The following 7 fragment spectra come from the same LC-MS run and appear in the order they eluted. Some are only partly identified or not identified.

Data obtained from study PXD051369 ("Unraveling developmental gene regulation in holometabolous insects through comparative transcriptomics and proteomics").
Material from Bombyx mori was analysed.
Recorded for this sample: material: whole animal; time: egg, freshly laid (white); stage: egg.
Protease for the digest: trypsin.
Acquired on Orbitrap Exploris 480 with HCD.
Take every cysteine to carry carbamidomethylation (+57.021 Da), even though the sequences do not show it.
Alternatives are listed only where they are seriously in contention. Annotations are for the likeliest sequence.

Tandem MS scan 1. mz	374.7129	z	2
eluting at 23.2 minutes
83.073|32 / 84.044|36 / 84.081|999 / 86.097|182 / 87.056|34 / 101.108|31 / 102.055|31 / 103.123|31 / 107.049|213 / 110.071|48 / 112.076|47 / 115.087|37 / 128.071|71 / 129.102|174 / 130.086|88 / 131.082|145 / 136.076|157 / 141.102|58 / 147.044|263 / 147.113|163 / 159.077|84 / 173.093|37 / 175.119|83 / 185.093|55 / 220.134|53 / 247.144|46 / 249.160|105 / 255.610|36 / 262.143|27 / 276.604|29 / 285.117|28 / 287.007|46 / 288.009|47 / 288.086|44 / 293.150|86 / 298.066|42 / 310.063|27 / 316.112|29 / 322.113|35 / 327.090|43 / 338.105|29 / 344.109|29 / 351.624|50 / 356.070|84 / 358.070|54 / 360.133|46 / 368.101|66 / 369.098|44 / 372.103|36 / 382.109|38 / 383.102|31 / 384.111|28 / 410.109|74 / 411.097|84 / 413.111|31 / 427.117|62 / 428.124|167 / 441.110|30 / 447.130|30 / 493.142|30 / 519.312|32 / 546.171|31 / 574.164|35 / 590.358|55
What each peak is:
ion	m/z
imm K-NH3	84.081
imm L/I	86.097
imm K	101.108
y1-H2O	129.102
y1-NH3	130.086
a2	131.082
y1	147.113
b2	159.077
y5	519.312
y6	590.358
Likeliest peptide: SAAGLTTK (confidence 0.45)

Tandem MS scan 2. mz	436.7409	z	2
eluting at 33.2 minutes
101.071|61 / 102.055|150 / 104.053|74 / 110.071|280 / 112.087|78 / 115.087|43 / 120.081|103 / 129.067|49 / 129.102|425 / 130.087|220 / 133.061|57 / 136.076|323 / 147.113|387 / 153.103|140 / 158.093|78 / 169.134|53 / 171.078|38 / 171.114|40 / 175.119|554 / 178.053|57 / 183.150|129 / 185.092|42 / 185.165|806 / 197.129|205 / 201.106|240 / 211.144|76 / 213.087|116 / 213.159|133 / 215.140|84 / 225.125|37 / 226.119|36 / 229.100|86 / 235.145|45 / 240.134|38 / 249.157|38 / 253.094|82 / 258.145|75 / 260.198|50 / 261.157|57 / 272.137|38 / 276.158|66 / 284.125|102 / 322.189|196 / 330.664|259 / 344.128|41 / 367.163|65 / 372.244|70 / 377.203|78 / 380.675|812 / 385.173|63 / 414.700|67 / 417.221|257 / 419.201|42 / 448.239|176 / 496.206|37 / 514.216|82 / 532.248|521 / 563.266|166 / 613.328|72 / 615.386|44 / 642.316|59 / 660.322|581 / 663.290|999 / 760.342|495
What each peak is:
ion	m/z
imm E	102.055
y1-H2O	129.102
y1-NH3	130.087
y1	147.113
a2	185.165
b2	213.159
y2-H2O	258.145
y2	276.158
int(PDA)	284.125
y6^2	330.664
y3	377.203
int(PDAT)	385.173
y4	448.239
int(PDATE)	514.216
y5	563.266
y6-H2O	642.316
y6	660.322
Likeliest peptide: VIPDATEK (confidence 0.98)
Formula: C38H65N9O14; Intensity explained: 35%; Organism: Bombyx mori

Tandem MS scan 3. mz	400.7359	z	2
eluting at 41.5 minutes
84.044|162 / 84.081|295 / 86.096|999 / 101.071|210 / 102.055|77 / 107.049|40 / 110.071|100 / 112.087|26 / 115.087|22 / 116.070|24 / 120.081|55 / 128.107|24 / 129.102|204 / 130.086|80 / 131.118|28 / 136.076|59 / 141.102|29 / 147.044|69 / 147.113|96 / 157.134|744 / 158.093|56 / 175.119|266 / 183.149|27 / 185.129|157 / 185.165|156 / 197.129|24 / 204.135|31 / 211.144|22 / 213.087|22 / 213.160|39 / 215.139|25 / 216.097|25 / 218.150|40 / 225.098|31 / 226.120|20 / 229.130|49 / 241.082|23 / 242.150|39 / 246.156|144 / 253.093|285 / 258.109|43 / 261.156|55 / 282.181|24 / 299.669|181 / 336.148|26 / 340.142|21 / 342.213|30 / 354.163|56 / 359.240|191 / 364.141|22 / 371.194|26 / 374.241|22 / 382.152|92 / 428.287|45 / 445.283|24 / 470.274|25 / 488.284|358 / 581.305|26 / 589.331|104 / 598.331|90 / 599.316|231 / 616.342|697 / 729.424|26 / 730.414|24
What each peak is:
ion	m/z
imm E-H2O	84.044
imm L/I	86.096
imm Q	101.071
imm E	102.055
imm R-NH3	112.087
a2	157.134
y1-NH3	158.093
y1	175.119
b2	185.129
y2-NH3	229.130
int(LQ)	242.150
y2	246.156
int(QE)	258.109
y5-H2O^2	299.669
y3-NH3	342.213
y3	359.240
int(LQE)	371.194
y4-H2O	470.274
y4	488.284
y5-H2O	598.331
y5-NH3	599.316
y5	616.342
y6	729.424
Likeliest peptide: ALQELAR (confidence 0.99)
Formula: C34H61N11O11; Intensity explained: 66%

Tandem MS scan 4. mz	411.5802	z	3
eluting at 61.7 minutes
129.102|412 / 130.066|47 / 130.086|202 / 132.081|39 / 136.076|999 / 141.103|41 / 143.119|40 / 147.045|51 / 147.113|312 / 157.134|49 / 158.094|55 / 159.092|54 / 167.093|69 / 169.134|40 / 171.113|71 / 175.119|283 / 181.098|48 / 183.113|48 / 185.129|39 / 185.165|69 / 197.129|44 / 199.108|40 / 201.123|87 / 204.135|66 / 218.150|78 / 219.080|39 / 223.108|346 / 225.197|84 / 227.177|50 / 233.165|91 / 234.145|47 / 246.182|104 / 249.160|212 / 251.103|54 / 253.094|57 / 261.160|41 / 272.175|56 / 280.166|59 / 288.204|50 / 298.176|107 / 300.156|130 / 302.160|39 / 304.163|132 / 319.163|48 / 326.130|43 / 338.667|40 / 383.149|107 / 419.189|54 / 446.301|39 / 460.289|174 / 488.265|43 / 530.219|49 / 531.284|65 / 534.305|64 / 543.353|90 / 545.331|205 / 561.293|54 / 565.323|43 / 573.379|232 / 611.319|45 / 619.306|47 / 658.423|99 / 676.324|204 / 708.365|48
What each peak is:
ion	m/z
y1-H2O	129.102
y1-NH3	130.086
y1	147.113
y2	246.182
y4	446.301
y5	543.353
Likeliest peptide: KFVESVPTVVK (confidence 0.60)

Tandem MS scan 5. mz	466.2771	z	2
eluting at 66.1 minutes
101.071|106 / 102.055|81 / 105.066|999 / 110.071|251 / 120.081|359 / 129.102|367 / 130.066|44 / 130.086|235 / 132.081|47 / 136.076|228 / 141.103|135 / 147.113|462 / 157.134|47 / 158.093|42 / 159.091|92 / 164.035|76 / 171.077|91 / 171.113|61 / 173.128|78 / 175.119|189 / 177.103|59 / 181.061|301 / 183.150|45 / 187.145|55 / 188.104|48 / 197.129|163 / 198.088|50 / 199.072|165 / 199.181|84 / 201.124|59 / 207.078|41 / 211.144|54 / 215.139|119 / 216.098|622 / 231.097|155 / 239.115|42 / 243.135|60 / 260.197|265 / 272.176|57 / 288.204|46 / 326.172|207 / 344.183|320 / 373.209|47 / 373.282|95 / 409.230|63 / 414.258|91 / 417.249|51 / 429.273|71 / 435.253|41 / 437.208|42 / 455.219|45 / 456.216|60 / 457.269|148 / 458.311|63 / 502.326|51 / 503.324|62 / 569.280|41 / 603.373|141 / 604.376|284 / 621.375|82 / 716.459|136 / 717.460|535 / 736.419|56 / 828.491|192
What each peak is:
ion	m/z
imm Q	101.071
imm E	102.055
y1-H2O	129.102
y1-NH3	130.086
y1	147.113
a2	188.104
b2-H2O	198.088
b2-NH3	199.072
b2	216.098
y2	260.197
int(LTE-H2O)	326.172
int(LTE)	344.183
y3	373.282
prec-H2O^2	457.269
y4	502.326
y5	603.373
y6	716.459
Likeliest peptide: SQLTEIIK (confidence 0.95)
Formula: C41H74N10O14; Intensity explained: 37%; Organism: Bombyx mori

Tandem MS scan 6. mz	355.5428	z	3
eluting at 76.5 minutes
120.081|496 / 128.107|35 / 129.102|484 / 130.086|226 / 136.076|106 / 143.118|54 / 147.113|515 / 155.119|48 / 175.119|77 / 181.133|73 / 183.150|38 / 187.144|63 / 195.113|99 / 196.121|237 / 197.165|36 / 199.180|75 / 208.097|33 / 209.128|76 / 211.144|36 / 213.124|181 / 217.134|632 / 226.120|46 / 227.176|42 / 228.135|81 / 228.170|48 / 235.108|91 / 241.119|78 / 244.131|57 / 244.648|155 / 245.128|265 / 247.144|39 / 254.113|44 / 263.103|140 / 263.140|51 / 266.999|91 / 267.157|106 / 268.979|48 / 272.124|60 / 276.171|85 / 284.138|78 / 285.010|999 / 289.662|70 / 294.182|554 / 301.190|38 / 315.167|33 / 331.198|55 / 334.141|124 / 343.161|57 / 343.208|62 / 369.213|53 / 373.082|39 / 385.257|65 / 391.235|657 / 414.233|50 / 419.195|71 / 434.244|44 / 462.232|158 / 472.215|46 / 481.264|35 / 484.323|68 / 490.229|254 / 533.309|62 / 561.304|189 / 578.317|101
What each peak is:
ion	m/z
imm F	120.081
y1-H2O	129.102
y1-NH3	130.086
y1	147.113
y3^2	196.121
b2-NH3	211.144
b2	228.170
y2-H2O	276.171
y2	294.182
int(DFA)	334.141
y3	391.235
int(KDFA)	462.232
a5	533.309
b5	561.304
Likeliest peptide: VKDFAIPFK (confidence 0.70)

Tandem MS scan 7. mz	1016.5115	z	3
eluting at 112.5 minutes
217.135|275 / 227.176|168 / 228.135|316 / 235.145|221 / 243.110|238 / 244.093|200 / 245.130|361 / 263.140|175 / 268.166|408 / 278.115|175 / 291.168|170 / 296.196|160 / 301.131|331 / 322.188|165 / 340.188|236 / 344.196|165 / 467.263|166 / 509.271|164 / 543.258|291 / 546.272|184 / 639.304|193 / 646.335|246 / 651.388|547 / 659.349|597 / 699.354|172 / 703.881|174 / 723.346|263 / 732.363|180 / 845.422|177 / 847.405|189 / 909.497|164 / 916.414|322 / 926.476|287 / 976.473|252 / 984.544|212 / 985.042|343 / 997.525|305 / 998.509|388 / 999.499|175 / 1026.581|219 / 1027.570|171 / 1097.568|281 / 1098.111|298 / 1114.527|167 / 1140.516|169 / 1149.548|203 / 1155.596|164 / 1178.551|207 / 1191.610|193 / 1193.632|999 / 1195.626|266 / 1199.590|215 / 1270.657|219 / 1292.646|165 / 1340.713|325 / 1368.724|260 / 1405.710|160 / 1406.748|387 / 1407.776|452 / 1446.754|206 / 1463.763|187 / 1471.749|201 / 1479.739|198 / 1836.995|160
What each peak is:
ion	m/z
int(PVA)	268.166
b2	301.131
int(FPV)	344.196
int(PVASGM)	543.258
b10^2	639.304
y5	651.388
b12-H2O^2	723.346
b12^2	732.363
b14-H2O^2	845.422
y8	926.476
b16^2	976.473
y9	997.525
y18-H2O^2	998.509
b9	1149.548
y11	1193.632
y12	1340.713
y25-H2O^2	1446.754
y13	1471.749
Likeliest peptide: HYTKVYNQDQVSIMFPVASGMPFIFK (confidence 0.90)
Formula: C143H211N33O37S2; Intensity explained: 35%